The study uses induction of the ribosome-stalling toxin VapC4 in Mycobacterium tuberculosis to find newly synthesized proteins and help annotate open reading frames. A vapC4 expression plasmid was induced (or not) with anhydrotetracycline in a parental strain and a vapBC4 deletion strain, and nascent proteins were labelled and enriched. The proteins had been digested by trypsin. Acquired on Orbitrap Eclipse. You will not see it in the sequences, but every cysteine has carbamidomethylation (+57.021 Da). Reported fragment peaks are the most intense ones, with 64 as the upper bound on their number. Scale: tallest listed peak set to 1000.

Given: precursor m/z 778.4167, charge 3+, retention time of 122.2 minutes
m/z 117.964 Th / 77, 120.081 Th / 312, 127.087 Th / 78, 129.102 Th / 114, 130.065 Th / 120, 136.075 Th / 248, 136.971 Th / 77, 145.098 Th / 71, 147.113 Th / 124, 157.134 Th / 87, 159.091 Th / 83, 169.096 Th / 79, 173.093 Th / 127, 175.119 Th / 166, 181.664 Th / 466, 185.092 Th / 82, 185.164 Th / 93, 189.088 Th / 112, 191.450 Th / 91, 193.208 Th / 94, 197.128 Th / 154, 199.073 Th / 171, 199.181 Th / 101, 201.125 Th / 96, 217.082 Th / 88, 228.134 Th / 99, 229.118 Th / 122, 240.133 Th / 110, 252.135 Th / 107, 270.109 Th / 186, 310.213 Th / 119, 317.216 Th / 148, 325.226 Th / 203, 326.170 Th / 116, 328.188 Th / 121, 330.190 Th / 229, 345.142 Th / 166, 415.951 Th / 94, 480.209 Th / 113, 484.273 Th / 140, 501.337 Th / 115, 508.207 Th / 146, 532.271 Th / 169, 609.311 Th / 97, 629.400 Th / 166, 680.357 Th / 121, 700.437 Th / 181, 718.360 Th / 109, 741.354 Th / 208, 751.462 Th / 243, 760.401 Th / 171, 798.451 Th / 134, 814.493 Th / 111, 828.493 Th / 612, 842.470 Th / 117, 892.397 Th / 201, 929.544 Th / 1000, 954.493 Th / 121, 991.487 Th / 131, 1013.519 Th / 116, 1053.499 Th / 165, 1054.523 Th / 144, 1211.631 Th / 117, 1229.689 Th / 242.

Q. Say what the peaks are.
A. y1+ +K at 147.113 | y3+ +GL at 317.216 | y5+ +LA at 501.337 | y6+ +Q at 629.400 | y7+ +A at 700.437 | y9+ +GA at 828.493 | y10+ +T at 929.544 | y13+ +NSV at 1229.689 | b2+ +DT at 217.082 | b4+ +AG at 345.142 | b5+ +Y at 508.207 | b9+ at 892.397 | b10+ +V at 991.487 | y1-H2O+ at 129.102 | b2-H2O+ at 199.073 | b3-H2O+ at 270.109 | a2+ at 189.088 | a5+ at 480.209 | VDI internal at 328.188 | Y immonium at 136.075

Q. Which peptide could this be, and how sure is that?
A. DTAGYGVDIVLNSVTGAAQLAGLK
Probability correct: 0.99

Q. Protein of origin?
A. Mycocerosic acid synthase-like polyketide synthase (pks5, O53901), residues 1622 to 1645.

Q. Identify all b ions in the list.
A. b2, b4, b5, b9 and b10.